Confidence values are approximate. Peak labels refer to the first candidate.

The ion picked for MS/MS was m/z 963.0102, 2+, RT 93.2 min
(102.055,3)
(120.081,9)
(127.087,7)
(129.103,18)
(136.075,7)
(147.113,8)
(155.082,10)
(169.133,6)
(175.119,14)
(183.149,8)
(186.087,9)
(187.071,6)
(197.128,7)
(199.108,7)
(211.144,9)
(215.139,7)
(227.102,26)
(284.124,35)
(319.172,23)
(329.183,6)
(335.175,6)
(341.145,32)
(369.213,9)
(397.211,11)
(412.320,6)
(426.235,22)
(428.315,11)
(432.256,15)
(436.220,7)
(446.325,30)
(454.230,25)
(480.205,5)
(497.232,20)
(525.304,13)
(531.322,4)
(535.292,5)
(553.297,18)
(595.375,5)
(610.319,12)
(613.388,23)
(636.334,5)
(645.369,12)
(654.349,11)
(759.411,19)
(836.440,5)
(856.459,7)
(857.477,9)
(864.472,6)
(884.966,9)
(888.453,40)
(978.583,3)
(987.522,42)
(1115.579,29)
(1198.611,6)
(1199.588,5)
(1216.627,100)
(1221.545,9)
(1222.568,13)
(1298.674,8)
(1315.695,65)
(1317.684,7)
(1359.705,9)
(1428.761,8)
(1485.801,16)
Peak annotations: 102.055 (E immonium), 127.087 (int GP-CO), 129.103 (a1), 155.082 (int GP), 175.119 (y1), 187.071 (int EG), 199.108 (int PE-CO), 227.102 (int PE), 284.124 (int GPE), 319.172 (y3), 329.183 (int VTQ), 341.145 (int GPEG), 397.211 (int PEGL), 432.256 (y4), 436.220 (y9-NH3²⁺), 497.232 (b5), 531.322 (y5), 610.319 (b6), 645.369 (y7), 759.411 (y8), 856.459 (y17²⁺), 884.966 (y18²⁺), 888.453 (y9), 987.522 (y10), 1115.579 (y11), 1198.611 (y12-H2O), 1216.627 (y12), 1298.674 (y13-NH3), 1315.695 (y13), 1485.801 (y15)
Hits:
1. (carb)-IGPEGLVTQVENGGVLGSR - confident, 99%
Modified residues: carbamylation on the N-terminus
Molecular formula: C81H137N25O29
Theoretical neutral mass: 1924.0014 Da
Precursor error: +2.3 ppm
Matched intensity: 64%
Protein: Pyruvate kinase PKLR (PKLR, P30613)
Position in protein: 231-249
Taxon: Homo sapiens
Order taken from the database: P3-E4, G17-S18

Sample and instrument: The sample originates from Homo sapiens. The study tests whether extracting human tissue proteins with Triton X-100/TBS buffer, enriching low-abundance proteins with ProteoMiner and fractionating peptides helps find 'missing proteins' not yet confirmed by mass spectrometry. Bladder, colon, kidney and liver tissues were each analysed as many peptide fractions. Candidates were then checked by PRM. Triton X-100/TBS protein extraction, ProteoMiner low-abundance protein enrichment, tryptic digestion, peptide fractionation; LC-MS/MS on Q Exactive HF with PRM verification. The sample: material: liver tissue; method: LC-MS/MS, Q Exactive HF. The peptides result from digestion with trypsin. Method used for fragmentation: HCD.